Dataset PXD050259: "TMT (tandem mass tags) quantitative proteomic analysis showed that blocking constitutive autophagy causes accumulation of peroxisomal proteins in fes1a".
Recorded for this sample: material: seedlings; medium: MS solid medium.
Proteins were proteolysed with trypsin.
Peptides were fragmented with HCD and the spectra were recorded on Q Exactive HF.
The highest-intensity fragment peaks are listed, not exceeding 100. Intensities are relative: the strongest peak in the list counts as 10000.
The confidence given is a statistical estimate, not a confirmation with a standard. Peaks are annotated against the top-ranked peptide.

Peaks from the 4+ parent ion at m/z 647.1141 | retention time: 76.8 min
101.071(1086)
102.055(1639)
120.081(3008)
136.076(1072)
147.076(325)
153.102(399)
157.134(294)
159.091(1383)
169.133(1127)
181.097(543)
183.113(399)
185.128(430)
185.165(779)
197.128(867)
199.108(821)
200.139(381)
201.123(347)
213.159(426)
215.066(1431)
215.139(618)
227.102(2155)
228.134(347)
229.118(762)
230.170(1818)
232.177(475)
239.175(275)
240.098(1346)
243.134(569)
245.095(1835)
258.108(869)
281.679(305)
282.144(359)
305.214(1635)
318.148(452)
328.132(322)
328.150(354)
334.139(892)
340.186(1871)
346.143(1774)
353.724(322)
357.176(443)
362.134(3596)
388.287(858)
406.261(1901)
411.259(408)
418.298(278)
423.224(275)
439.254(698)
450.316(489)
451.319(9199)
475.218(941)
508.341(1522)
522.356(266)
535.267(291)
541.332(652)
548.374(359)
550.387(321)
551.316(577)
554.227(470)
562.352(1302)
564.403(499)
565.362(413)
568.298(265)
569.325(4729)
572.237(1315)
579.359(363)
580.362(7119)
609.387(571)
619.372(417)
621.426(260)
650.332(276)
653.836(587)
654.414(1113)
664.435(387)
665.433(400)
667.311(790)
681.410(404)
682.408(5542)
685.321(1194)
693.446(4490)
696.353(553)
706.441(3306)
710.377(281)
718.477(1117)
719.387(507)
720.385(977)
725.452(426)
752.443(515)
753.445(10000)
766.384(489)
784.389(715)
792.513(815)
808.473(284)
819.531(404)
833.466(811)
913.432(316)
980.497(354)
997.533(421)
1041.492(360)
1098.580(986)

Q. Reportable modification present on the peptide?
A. Yes. Reportable: a TMTpro tag on the N-terminus, oxidation on M6 and a TMTpro tag on K17.

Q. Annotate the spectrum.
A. 451.32 is y1 +K[+304.2071], 580.36 is y2 +E, 693.45 is y3 +I, 792.51 is y4 +V, 406.26 is b1 +[+304.2071]-T, 569.33 is b2 +Y, 682.41 is b3 +I, 753.45 is b4 +A, 997.53 is b6 +PM[+15.9949], 1098.58 is b7 +T, 562.35 is y2-H2O, 281.68 is y2-H2O++, 551.32 is b2-H2O, 541.33 is a2, 654.41 is a3, 725.45 is a4, 157.13 is int(IA-CO), 181.10 is int(TP-H2O), 185.13 is int(IA), 185.17 is int(LV-CO), 199.11 is int(TP), 200.14 is int(QV-CO), 201.12 is int(VE-CO), 213.16 is int(LV), 215.14 is int(EL-CO), 227.10 is int(PE), 228.13 is int(QV), 229.12 is int(VE), 240.10 is int(EQ-H2O), 243.13 is int(EL), 245.10 is int(PM[+15.9949]), 258.11 is int(EQ), 328.13 is int(PM[+15.9949]T-H2O), 328.15 is int(TPE), 340.19 is int(PEL), 346.14 is int(PM[+15.9949]T), 357.18 is int(VEQ), 439.25 is int(PELV), 568.30 is int(PELVE), 572.24 is int(PM[+15.9949]TPE), 685.32 is int(PM[+15.9949]TPEL), 696.35 is int(PELVEQ), 101.07 is immonium Q, 102.06 is immonium E, 136.08 is immonium Y, 305.21 is intact tag

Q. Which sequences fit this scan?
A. [+304.2071]-TYIAPM[+15.9949]TPELVEQVIEK[+304.2071] [99%]

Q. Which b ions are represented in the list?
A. b1, b2, b3, b4, b6 and b7.

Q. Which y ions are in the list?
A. y1, y2, y3 and y4.

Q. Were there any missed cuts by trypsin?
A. Zero missed sites.

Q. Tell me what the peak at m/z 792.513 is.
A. Ion y4 is the peak at m/z 792.513: the last 4 residues (VIEK), charge 1+.